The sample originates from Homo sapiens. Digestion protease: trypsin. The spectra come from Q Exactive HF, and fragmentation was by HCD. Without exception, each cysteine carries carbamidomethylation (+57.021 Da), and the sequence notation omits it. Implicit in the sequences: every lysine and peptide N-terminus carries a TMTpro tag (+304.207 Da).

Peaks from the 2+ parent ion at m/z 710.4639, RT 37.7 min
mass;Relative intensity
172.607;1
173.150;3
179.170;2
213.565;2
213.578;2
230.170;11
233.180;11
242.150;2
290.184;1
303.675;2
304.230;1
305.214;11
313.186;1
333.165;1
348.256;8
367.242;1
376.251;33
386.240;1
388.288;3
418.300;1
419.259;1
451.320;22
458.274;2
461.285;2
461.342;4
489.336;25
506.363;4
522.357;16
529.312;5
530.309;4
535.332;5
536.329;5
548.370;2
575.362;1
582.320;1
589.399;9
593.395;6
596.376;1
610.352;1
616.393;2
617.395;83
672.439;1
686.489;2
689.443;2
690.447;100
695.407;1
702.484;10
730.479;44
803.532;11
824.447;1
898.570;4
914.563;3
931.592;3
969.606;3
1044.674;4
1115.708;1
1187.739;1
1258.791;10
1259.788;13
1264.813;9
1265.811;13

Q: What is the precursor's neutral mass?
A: Neutral mass = 2 × (m/z − 1.00728) = 1418.913 Da.

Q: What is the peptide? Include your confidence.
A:
  ALQIPAAK, very high

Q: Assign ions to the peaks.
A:
- y1, 451.320
- y2, 522.357
- y3, 593.395
- y4, 690.447
- y5, 803.532
- y6, 931.592
- y7, 1044.674
- b1, 376.251
- b2, 489.336
- b3, 617.395
- b4, 730.479
- b6, 898.570
- b7, 969.606
- y4-H2O, 672.439
- y6-NH3, 914.563
- a1, 348.256
- a2, 461.342
- a3, 589.399
- a4, 702.484
- internal LQ, 242.150
- tag ion, 305.214

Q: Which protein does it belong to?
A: Ras GTPase-activating-like protein IQGAP1 (IQGAP1, P46940), residues 560 to 567.

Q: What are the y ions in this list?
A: y1, y2, y3, y4, y5, y6 and y7.

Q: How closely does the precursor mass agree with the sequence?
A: The mass error is +1.8 ppm, as the calculated m/z is 710.4626.

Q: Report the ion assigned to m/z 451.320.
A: Ion y1 is the peak at m/z 451.320: the last residue (K), charge 1+.